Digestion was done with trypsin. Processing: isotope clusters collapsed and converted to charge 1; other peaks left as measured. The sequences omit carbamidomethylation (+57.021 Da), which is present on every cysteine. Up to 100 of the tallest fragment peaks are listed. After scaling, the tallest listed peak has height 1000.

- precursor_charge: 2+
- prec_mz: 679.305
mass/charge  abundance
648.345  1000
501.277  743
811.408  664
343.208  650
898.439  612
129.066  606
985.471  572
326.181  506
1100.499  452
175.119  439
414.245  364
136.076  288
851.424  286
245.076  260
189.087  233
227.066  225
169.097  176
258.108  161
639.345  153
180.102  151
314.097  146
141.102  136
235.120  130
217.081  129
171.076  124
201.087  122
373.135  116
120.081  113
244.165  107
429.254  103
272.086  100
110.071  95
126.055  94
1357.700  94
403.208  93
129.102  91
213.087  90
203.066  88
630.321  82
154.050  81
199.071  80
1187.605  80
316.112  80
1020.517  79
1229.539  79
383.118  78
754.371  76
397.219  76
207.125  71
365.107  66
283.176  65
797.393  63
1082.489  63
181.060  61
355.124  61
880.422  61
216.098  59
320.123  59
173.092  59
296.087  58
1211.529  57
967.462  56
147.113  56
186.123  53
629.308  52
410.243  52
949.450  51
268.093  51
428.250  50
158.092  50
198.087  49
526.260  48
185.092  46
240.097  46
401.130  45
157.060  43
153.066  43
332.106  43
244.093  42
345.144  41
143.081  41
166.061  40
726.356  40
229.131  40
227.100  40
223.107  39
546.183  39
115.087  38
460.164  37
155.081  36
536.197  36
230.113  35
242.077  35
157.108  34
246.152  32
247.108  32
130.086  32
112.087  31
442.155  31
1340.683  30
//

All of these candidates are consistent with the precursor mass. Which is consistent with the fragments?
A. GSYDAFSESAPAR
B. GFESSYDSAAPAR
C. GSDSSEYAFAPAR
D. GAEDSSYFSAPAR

D, namely GAEDSSYFSAPAR. Matched ions (b and y): 6 for A, 4 for B, 4 for C and 15 for D.

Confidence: 99%
Peak labels: 648.345 = y6 | 501.277 = y5 | 811.408 = y7 | 343.208 = y3 | 898.439 = y8 | 129.066 = b2 | 985.471 = y9 | 326.181 = y3-17 | 1100.499 = y10 | 175.119 = y1 | 414.245 = y4 | 136.076 = imm(Y) | 245.076 = internal ED | 227.066 = internal ED-18 | 169.097 = internal AP | 258.108 = b3 | 314.097 = internal EDS-18 | 141.102 = internal AP-28 | 217.081 = internal ED-28 | 201.087 = internal AE | 373.135 = b4 | 120.081 = imm(F) | 203.066 = internal DS | 316.112 = internal AED | 1229.539 = y11 | 397.219 = y4-17 | 1082.489 = y10-18 | 355.124 = b4-18 | 880.422 = y8-18 | 173.092 = internal AE-28 | 1211.529 = y11-18 | 967.462 = y9-18 | 158.092 = y1-17 | 240.097 = b3-18 | 332.106 = internal EDS | 229.131 = y2-17 | 460.164 = b5 | 230.113 = a3 | 157.108 = y1-18 | 246.152 = y2 | 112.087 = imm(R-17) | 442.155 = b5-18